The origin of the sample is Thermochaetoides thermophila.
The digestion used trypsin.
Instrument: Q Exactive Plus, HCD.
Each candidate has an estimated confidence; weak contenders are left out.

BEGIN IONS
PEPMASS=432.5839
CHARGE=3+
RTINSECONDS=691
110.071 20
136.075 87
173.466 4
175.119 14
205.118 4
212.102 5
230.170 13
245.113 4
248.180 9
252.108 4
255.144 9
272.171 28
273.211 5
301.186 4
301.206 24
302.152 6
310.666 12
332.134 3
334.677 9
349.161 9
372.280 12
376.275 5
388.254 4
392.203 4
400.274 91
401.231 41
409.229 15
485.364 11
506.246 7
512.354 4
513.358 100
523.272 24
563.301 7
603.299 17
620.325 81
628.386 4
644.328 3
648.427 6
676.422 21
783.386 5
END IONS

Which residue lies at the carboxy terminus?
That is arginine (R).

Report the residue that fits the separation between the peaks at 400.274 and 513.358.
Gap: 113.084 | Match: leucine or isoleucine (L/I) | Residue mass: 113.084

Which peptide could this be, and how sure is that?
[TMT6plex]-AVLYPNHPR
Posterior probability: 0.99

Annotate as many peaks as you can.
110.071 immonium H, 136.075 immonium Y, 175.119 y1, 205.118 y3++, 212.102 internal-PN, 230.170 intact tag, 252.108 internal-NH, 255.144 y2-NH3, 272.171 y2, 273.211 a1, 301.206 b1, 302.152 y5-NH3++, 310.666 y5++, 349.161 internal-PNH, 372.280 a2, 400.274 b2, 409.229 y3, 485.364 a3, 506.246 y4-NH3, 513.358 b3, 523.272 y4, 603.299 y5-NH3, 620.325 y5, 648.427 a4, 676.422 b4, 783.386 y6

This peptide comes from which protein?
Carboxylic ester hydrolase (CTHT_0002330, G0RZB1, Chaetomium thermophilum), residues 246 to 254.